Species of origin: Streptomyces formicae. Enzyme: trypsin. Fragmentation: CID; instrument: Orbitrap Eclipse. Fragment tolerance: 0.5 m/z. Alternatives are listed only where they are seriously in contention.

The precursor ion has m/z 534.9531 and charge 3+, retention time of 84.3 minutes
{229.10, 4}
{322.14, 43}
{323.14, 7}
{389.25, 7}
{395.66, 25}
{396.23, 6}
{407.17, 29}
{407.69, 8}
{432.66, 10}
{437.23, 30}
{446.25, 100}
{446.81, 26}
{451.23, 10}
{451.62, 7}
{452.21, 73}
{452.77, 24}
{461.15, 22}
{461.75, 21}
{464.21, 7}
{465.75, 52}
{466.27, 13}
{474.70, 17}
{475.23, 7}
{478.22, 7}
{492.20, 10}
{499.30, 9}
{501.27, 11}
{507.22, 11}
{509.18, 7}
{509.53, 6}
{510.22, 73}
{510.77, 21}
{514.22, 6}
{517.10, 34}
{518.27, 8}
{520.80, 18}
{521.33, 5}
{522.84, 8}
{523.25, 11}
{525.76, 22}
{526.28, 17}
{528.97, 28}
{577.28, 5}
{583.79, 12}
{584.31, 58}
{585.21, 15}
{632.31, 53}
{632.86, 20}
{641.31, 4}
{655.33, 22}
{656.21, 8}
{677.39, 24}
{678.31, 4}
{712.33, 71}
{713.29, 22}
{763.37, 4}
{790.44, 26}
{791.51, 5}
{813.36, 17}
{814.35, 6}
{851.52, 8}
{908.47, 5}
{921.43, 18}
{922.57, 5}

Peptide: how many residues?
12 amino acid residues.

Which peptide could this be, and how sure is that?
[+304.2071]-VTGDLTGAFDFR
Chance of being right: 0.99
Other candidates: n/a

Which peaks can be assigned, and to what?
322.14 is y2; 407.17 is y7++; 437.23 is y3; 446.25 is b6++; 465.75 is b7-H2O++; 474.70 is b7++; 501.27 is b8-H2O++; 510.22 is b8++; 521.33 is y9++; 528.97 is parent-H2O+++; 583.79 is b9++; 584.31 is y4; 585.21 is y4 isotope; 632.31 is b10-H2O++; 641.31 is b10++; 655.33 is y5; 656.21 is y5 isotope; 677.39 is b4; 678.31 is b4 isotope; 712.33 is y6; 713.29 is y6 isotope; 790.44 is b5; 791.51 is b5 isotope; 813.36 is y7; 814.35 is y7 isotope; 908.47 is y8-H2O

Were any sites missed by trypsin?
None were missed.

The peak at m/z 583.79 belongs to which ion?
Assignment for m/z 583.79: b9++, i.e. the first 9 residues (VTGDLTGAF), charge 2+.

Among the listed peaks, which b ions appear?
b4, b5, b6, b7, b8, b9 and b10.

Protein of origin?
phospholipase C (KY5_5660, A0A291QGJ5), residues 469 to 480.